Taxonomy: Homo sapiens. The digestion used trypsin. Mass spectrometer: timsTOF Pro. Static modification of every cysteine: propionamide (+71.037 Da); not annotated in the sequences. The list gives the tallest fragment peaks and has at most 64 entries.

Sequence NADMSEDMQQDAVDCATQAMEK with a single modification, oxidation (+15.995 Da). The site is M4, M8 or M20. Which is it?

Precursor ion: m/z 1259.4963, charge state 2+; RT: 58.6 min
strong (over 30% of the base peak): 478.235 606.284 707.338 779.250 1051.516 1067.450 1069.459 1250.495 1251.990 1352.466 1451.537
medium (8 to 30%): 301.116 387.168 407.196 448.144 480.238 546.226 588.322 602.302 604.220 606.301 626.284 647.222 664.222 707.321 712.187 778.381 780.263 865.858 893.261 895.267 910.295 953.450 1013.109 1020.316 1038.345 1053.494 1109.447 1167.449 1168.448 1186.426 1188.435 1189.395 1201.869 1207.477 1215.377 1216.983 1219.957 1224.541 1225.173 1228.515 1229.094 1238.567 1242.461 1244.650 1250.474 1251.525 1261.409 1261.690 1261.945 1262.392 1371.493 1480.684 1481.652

site: M4 | peptide: NADM(+15.99)SEDMQQDAVDCATQAMEK. Checked against b4 at 448.144, b6 at 664.222 and b7 at 779.250: M4 fits, no fit for M8. For b7 at 779.250, y9 at 1067.450 and b13 at 1451.537, M4 gives a match and placement on M20 gives none.

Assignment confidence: 0.99
Explained peaks:
- 407.20: y3 +MEK
- 478.24: y4 +A
- 606.28: y5 +Q
- 707.34: y6 +T
- 778.38: y7 +A
- 1067.45: y9 +DC
- 1109.45: y19(2+)
- 301.12: b3 +NAD
- 448.14: b4 +M(+15.99)
- 664.22: b6 +SE
- 779.25: b7 +D
- 910.30: b8 +M
- 1038.35: b9 +Q
- 1352.47: b12 +QDA
- 1451.54: b13 +V
- 893.26: b8-NH3
- 1250.50: precursor-H2O(2+)